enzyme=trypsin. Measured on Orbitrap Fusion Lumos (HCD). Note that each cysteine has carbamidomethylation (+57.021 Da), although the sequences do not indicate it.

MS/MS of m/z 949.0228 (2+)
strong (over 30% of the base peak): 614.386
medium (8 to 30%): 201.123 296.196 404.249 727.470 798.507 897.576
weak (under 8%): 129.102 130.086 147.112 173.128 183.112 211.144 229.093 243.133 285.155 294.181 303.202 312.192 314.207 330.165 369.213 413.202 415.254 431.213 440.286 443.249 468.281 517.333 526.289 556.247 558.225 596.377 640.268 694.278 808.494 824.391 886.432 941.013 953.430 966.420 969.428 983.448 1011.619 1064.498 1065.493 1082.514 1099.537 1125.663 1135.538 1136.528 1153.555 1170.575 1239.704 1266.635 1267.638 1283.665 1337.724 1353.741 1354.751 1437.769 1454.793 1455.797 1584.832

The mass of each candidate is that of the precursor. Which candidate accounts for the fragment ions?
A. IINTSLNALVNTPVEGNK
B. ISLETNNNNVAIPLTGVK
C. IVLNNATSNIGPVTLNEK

B; ISLETNNNNVAIPLTGVK.

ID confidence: confident
Identified fragments: 614.386 is y6; 798.507 is y8; 404.249 is y4; 727.470 is y7; 296.196 is b3-H2O; 201.123 is b2; 897.576 is y9; 303.202 is y3; 1455.797 is y14 isotope; 1354.751 is y13 isotope; 1011.619 is y10; 1353.741 is y13; 1125.663 is y11; 468.281 is internal PLTGV; 1454.793 is y14; 1239.704 is y12; 243.133 is internal LE; 369.213 is internal PLTG; 596.377 is y6-H2O; 147.112 is y1; 1153.555 is b11-NH3; 1082.514 is b10-NH3; 330.165 is internal SLE; 443.249 is b4; 440.286 is y9-H2O 2+; 1099.537 is b10; 173.128 is a2; 1437.769 is y14-NH3; 183.112 is b2-H2O; 1267.638 is b12-NH3 isotope; 1170.575 is b11; 129.102 is y1-H2O; 431.213 is internal SLET; 517.333 is y5; 1266.635 is b12-NH3; 229.093 is internal NN; 526.289 is b5-H2O; 983.448 is b9-NH3; 886.432 is b8; 415.254 is a4; 314.207 is b3; 294.181 is internal PLT-H2O; 130.086 is y1-NH3; 285.155 is internal NVA; 312.192 is internal PLT; 1283.665 is b12; 211.144 is internal IP